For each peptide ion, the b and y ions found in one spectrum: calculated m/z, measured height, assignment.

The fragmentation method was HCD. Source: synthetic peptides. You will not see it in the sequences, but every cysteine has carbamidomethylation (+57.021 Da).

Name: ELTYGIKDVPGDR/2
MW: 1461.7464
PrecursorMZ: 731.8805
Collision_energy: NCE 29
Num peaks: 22
175.119 619 y1
243.134 290 b2
344.182 280 b3
347.167 40 y3
393.709 70 y7(2+)
444.220 859 y4
478.762 190 y9(2+)
543.289 949 y5
560.293 669 y10(2+)
564.266 210 b5
610.817 999 y11(2+)
658.315 649 y6
667.359 260 y12(2+)
677.350 90 b6
786.410 809 y7
899.495 210 y8
920.472 310 b8
956.516 779 y9
1019.541 150 b9
1119.579 290 y10
1220.627 230 y11
1288.642 90 b12

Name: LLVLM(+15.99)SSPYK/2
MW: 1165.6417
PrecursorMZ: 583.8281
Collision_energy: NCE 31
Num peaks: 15
147.113 130 y1
227.175 999 b2
310.176 60 y2
326.244 190 b3
407.229 340 y3
421.210 180 y7(2+)
439.328 10 b4
470.744 100 y8(2+)
494.261 110 y4
527.286 20 y9(2+)
581.293 260 y5
728.328 529 y6
841.412 829 y7
940.481 999 y8
1053.565 150 y9

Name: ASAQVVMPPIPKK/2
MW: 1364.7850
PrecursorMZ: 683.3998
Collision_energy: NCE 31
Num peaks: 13
147.113 140 y1
159.076 150 b2
230.114 140 b3
358.172 280 b4
372.261 470 y3
457.241 220 b5
556.309 110 b6
582.397 120 y5
679.450 999 y6
687.349 90 b7
810.491 330 y7
909.559 809 y8
1008.627 430 y9

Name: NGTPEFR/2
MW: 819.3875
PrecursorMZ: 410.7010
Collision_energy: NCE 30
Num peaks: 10
172.072 110 b2
175.119 160 y1
273.119 80 b3
274.645 400 y4(2+)
322.187 340 y2
370.172 10 b4
451.230 110 y3
548.283 999 y4
649.330 60 y5
706.352 120 y6